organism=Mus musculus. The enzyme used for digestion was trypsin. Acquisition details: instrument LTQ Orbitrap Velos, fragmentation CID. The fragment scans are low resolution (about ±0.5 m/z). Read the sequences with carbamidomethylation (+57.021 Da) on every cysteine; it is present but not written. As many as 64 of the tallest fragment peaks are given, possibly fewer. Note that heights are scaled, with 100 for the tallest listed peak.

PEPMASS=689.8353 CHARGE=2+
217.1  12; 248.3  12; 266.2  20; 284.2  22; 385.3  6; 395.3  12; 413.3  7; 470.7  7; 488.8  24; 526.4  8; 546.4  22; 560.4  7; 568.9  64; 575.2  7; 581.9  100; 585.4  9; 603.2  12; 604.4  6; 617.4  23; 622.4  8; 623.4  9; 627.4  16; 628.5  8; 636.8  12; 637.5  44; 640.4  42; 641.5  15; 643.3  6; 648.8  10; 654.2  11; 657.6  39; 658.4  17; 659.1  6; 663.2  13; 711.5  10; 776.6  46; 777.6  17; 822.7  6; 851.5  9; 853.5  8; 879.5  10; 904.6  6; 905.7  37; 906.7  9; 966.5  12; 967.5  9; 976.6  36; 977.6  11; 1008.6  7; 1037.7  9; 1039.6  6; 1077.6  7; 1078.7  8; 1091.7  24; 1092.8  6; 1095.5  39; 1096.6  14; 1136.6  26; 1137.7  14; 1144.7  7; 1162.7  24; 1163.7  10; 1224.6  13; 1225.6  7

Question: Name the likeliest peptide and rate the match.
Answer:
- SEADAEK(+8.01)NLEEK(+8.01) [near certain]

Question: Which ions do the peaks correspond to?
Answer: y10^2 (581.9); y6 (776.6); y11-H2O^2 (637.5); y5 (640.4); b10 (1095.5); y7 (905.7); y8 (976.6); y10 (1162.7); y9 (1091.7); y8^2 (488.8); y9^2 (546.4); y2 (284.2); y2-H2O (266.2); y6 iso1 (777.6); y5 iso1 (641.5); b10 iso1 (1096.6); b11 (1224.6); b2 (217.1); b9 (966.5); y3-H2O (395.3); b6 (603.2); y8 iso1 (977.6); y10 iso1 (1163.7); y7 iso1 (906.7); b6-H2O (585.4); y5-NH3 (623.4); b9 iso1 (967.5); y4 (526.4); b8 (853.5); y5-H2O (622.4); b10-NH3 (1078.7); b11 iso1 (1225.6); y10-H2O (1144.7); y3 (413.3); b10-H2O (1077.6); y9 iso1 (1092.8); b4-H2O (385.3)

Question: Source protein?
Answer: Nucleolin (Ncl, P09405), residues 440 to 451.